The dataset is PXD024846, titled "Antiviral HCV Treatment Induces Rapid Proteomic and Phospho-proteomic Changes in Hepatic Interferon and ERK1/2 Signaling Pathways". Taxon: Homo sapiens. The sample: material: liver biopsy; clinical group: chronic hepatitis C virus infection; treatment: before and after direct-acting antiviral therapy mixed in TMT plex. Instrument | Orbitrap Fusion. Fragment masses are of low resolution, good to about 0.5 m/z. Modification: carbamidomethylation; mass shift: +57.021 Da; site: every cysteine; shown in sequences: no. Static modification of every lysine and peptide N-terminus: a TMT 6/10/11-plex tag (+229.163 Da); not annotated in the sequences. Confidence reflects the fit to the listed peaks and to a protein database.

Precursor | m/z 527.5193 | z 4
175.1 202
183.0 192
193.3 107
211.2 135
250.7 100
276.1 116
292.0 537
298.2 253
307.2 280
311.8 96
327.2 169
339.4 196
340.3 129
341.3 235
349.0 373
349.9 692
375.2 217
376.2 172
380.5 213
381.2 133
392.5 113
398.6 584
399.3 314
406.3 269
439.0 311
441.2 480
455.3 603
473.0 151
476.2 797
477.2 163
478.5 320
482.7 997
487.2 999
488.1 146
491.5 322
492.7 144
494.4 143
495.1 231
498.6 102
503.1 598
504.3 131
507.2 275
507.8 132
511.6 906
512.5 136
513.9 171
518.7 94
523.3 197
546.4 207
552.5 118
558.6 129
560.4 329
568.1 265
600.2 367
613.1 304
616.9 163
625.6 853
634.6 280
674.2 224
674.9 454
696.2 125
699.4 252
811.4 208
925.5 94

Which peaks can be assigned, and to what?
175.1 (y1); 250.7 (b2(2+)); 276.1 (y2); 307.2 (y5(2+)); 341.3 (b3(2+)); 349.9 (b4-H3PO4(2+)); 375.2 (y3); 406.3 (b5-H3PO4(2+)); 476.2 (y4); 477.2 (y4 iso1); 503.1 (precursor-H3PO4(4+)); 511.6 (b7-H3PO4(2+)); 523.3 (precursor-H2O(4+)); 560.4 (b7(2+)); 568.1 (b8-H3PO4(2+)); 600.2 (y10(2+)); 613.1 (y5); 616.9 (b8(2+)); 625.6 (b9-H3PO4(2+)); 811.4 (b5-H3PO4)

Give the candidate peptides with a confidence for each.
RNT[+79.9663]DLPLLDM[+15.9949]HTVTR (prob. 99%)

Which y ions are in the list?
y1, y2, y3, y4, y5 and y10.

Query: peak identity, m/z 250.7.
m/z 250.7 = b2(2+); the first 2 residues (RN), charge 2+.

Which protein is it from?
GRIP and coiled-coil domain-containing protein 2 (GCC2, Q8IWJ2), residues 1498 to 1512.